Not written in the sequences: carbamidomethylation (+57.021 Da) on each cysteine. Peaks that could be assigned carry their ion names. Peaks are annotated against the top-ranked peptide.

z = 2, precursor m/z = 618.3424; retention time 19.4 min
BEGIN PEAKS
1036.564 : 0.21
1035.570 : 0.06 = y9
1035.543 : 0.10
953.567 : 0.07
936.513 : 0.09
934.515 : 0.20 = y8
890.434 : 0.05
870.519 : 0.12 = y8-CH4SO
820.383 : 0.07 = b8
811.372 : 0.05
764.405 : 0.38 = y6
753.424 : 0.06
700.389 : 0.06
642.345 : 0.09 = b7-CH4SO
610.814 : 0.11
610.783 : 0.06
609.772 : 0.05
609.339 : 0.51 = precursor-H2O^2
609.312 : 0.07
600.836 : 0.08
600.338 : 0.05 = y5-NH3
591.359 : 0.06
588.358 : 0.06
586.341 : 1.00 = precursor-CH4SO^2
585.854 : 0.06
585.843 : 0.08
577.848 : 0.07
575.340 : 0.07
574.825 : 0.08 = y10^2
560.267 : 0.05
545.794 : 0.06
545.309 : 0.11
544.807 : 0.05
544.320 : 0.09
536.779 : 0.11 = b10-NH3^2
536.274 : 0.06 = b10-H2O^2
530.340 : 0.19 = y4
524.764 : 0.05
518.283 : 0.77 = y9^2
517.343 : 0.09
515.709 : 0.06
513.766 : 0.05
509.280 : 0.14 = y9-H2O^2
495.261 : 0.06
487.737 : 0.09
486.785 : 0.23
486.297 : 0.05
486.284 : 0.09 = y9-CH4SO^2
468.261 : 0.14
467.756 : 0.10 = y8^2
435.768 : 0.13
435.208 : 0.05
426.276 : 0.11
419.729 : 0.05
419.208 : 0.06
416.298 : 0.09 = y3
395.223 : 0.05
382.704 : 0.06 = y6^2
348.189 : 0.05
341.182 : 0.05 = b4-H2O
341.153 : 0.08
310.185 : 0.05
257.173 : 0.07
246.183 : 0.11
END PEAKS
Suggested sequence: SLTGLM(+15.99)SNIRK
Posterior probability: 0.99
Calculated monoisotopic mass: 1234.6704 Da
Explained intensity: 55%
Bonds covered: 6 of 10
Protein: BPI fold containing family A, member 2C (BSP30C, Q0PH99)
Protein's organism: Bos taurus
Measured neutral mass: 1234.670 Da
Cleavage: one end was not made by the enzyme
Residues whose order the peaks leave open: G4-L5, M6-S7, I9-K11

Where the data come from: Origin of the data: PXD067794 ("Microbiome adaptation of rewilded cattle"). Sample origin: Bos taurus. Protein digestion was performed with trypsin. Data acquired on timsTOF Pro.